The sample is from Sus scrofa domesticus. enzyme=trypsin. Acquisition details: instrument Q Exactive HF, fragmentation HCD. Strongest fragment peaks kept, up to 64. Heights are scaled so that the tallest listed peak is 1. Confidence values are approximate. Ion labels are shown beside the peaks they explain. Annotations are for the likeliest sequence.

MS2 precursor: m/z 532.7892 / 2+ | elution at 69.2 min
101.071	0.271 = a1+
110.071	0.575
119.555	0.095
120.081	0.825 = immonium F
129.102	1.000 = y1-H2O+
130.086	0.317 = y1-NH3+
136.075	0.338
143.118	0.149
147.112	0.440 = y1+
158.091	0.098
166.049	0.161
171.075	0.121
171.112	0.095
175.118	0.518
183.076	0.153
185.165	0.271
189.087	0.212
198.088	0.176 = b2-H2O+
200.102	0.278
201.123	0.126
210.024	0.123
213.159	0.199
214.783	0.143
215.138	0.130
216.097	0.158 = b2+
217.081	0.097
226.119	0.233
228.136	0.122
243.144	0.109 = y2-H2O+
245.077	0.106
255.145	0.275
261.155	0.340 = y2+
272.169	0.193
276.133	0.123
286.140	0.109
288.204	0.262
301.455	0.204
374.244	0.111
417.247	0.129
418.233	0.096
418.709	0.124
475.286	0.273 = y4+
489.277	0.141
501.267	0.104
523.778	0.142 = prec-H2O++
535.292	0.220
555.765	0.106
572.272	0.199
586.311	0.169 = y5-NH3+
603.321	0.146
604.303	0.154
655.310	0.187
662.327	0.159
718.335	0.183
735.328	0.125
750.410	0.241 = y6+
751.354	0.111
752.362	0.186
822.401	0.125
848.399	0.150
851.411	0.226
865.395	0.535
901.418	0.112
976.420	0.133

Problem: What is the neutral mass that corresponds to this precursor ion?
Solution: 1063.564 Da, obtained as 2 × (m/z − 1.00728).

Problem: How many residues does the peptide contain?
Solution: It contains 9 residues.

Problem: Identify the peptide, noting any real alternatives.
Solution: QSVFQTLNK
Reliability: 99%
Other contenders: none

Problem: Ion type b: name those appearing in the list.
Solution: b2.

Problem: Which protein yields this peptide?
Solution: Monocarboxylate transporter 1 (SMCT1, B2CZF5), residues 243 to 251 (not unique: other genes encoding it, 4).

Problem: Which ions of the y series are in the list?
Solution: y1, y2, y4 and y6.